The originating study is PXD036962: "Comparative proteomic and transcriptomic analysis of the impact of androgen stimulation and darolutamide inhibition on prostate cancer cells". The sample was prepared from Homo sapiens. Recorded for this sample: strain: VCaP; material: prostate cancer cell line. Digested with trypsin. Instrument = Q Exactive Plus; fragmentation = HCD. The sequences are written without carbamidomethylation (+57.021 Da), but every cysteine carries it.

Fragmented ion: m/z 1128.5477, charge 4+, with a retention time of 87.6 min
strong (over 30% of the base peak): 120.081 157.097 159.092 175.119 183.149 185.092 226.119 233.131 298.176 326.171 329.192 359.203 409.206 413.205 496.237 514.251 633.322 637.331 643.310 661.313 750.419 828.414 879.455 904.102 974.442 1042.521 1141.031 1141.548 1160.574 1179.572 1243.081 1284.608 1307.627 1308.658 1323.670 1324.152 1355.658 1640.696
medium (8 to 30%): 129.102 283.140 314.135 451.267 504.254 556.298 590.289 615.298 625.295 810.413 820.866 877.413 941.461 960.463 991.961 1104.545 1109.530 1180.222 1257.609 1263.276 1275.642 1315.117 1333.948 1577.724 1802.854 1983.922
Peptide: SPIDTFPTDPIKESSWPQGFGQLTQLGM(+15.99)EQHYELGEYIR (secure, 98%)
Precursor error: +4.2 ppm | Bonds covered: 21 of 38 | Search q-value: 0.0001 | Protein match: Prostatic acid phosphatase (ACP3, P15309) | Location: 48-86 | Species: Homo sapiens | Measured neutral mass: 4510.162 Da
Interpreted peaks: y23++ = 1355.658, int(PID) = 326.171, b5+ = 514.251, y1+ = 175.119, b6-H2O+ = 643.310, y5+ = 637.331, y8+ = 1042.521, y7+ = 879.455, b4+ = 413.205, immonium W = 159.092, y23+++ = 904.102, y6+ = 750.419, b6+ = 661.313, y9+ = 1179.572, b5-H2O+ = 496.237, b2+ = 185.092, int(PQ) = 226.119, y21++ = 1243.081, a6+ = 633.322, b9+ = 974.442, a2+ = 157.097, b3+ = 298.176, y10+ = 1307.627, y19++ = 1141.031, immonium F = 120.081, y16++ = 991.961, int(PQG) = 283.140, int(PTD) = 314.135, y13++ = 820.866, y14++ = 877.413, y3+ = 451.267, y9++ = 590.289, y15++ = 941.461